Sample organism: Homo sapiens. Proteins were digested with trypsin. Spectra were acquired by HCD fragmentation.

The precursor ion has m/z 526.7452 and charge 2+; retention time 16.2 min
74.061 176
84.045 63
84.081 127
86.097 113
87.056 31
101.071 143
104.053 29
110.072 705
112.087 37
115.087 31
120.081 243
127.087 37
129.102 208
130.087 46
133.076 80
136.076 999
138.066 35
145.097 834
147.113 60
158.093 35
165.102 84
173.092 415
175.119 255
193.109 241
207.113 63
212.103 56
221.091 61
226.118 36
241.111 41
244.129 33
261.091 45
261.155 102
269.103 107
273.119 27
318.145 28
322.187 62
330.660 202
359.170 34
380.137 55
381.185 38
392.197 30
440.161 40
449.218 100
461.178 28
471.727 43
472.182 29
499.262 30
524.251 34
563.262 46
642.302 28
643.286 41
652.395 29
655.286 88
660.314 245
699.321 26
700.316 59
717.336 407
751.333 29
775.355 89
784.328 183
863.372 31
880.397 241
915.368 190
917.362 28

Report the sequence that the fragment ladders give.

Taking the precursor at m/z 526.7452 with its charge of 2+, we get a neutral mass of 1051.476 Da.

y series, C-terminal residue first, counted from water plus a proton (19.018):
y1 147.113: +128.095 = K
y2 261.155: +114.042 = N
y3 392.197: +131.042 = M
y4 449.218: +57.021 = G
y5 563.262: +114.044 = N
y6 660.314: +97.052 = P
y7 717.336: +57.022 = G
y8 880.397: +163.061 = Y
MH+ minus the last y ion: 172.09 = a gap (could be A + T, in either order)

Together the steps give [gap 172.09]YGPNGMNK, with each open stretch written as its mass.

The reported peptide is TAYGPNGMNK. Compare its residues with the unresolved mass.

The gap of 172.09 is TA, calculated 172.085.
Whole peptide: calculated 1051.476 Da, measured 1051.476.

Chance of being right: 99%
Annotation:
y1	147.113
y2	261.155
y3	392.197
y4	449.218
y5	563.262
y6	660.314
y6(2+)	330.660
y7	717.336
y7(2+)	359.170
y8	880.397
b2	173.092
y1-H2O	129.102
y1-NH3	130.087
y2-NH3	244.129
y8-NH3	863.372
b3-H2O	318.145
b7-H2O	643.286
a1	74.061
a2	145.097
internal PN	212.103
internal YG	221.091
imm. K-NH3	84.081
imm. N	87.056
imm. M	104.053
imm. Y	136.076